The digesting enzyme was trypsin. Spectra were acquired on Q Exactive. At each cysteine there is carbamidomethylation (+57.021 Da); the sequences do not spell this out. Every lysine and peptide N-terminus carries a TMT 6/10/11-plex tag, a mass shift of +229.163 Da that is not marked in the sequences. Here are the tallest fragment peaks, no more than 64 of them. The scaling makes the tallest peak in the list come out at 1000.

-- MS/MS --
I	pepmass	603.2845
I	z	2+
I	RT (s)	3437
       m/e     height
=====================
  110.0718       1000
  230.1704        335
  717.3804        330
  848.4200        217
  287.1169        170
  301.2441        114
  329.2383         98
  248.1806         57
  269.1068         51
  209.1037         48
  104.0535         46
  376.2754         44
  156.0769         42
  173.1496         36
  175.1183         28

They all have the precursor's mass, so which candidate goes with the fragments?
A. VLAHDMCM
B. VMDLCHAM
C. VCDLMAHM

Answer: C

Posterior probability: 98%
Peak labels: 104.05 (M immonium), 110.07 (H immonium), 209.10 (AH internal), 230.17 (cleaved tag), 269.11 (y2-H2O), 287.12 (y2), 301.24 (a1), 329.24 (b1), 717.38 (b4), 848.42 (b5)